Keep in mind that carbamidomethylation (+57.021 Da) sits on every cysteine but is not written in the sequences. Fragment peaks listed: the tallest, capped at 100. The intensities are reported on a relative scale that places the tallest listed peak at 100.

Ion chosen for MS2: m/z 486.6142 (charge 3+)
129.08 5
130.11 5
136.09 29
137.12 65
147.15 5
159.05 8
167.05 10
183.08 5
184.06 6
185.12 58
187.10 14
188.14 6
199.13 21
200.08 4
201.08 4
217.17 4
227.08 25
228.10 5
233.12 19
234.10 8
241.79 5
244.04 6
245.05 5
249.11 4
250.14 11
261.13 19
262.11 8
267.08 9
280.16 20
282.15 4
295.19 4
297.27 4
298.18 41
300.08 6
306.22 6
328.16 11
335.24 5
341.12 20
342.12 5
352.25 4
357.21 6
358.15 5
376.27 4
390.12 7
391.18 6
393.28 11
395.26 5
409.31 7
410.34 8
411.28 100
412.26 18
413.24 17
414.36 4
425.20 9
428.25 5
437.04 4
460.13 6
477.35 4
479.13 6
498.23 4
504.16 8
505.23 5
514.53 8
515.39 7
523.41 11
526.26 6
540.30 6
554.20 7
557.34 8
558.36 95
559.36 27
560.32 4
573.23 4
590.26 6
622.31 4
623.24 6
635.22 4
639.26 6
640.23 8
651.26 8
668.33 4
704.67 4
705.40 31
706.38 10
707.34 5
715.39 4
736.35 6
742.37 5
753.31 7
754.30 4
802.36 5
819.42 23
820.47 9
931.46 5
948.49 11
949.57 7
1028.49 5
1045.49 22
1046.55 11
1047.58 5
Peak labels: 185.12 is y1 | 298.18 is y2 | 411.28 is y3 | 558.36 is y4 | 705.40 is y5 | 819.42 is y6 | 410.34 is y6^2+ | 948.49 is y7 | 1045.49 is y8 | 523.41 is y8^2+ | 250.14 is b2 | 639.26 is b5 | 753.31 is b6 | 167.05 is y1-18 | 393.28 is y3-18 | 540.30 is y4-18 | 233.12 is b2-17 | 395.26 is b3-18 | 280.16 is y2-18 or y4^2+ | 136.09 is Y immonium | 412.26 is y3 M+1 | 559.36 is y4 M+1 | 706.38 is y5 M+1 | 754.30 is b6 M+1 | 820.47 is y6 M+1 | 949.57 is y7 M+1 | 1046.55 is y8 M+1
What it could be:
1) IK(+8.01)YPENFFLLR(+10.01), 99%
Explained intensity: 53%; Backbone bonds with an ion: 9 of 10; Observed mass: 1456.821 Da; Residues the ladder does not order: I1-K2

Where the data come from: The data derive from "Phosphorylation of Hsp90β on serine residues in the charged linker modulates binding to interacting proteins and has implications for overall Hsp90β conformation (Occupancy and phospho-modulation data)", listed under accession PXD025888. The sample derives from Homo sapiens. For these measurements the instrument was Orbitrap Fusion. The fragment scans are low resolution (about ±0.5 m/z).